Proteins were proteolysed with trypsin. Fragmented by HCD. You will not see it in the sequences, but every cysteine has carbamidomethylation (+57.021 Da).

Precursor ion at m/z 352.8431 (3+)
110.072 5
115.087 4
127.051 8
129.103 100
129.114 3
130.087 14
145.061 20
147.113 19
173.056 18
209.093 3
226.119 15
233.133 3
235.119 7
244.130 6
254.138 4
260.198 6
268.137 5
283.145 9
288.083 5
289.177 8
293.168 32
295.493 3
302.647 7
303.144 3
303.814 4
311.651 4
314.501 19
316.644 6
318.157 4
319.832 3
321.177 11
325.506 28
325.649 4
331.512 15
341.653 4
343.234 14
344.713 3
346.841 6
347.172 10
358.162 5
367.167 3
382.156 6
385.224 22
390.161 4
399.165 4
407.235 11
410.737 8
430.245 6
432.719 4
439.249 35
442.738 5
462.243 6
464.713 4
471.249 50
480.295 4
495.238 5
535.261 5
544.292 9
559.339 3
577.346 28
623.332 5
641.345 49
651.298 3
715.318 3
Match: N[Deamidated]GDKPHM[Oxidation]LK
Confidence: 99%
Chemical formula: C44H73N13O15S | Theoretical neutral mass: 1055.5070 Da | Share of listed intensity explained: 73% | Bond coverage: 8 of 8 | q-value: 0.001 | Neutral mass: 1055.507 Da | Order taken from the database: none
Peak annotations: immonium H (110.072) | y1-H2O (129.103) | y1-NH3 (130.087) | a2 (145.061) | y1 (147.113) | b2 (173.056) | y2 (260.198) | b3 (288.083) | y5-CH4SO^2+ (289.177) | y7^3+ (295.493) | y8^3+ (314.501) | b6-H2O^2+ (316.644) | y5^2+ (321.177) | b6^2+ (325.649) | precursor-CH4SO^3+ (331.512) | y3-CH4SO (343.234) | precursor-H2O^3+ (346.841) | precursor-NH3^3+ (347.172) | int(PHM[Oxidation]) (382.156) | y6^2+ (385.224) | b7-H2O^2+ (390.161) | b7^2+ (399.165) | y3 (407.235) | y7-CH4SO^2+ (410.737) | y8-CH4SO^2+ (439.249) | y7^2+ (442.738) | y8-H2O^2+ (462.243) | y8^2+ (471.249) | y4-CH4SO (480.295) | int(PHM[Oxidation]L) (495.238) | y4 (544.292) | y5-CH4SO (577.346) | y5 (641.345)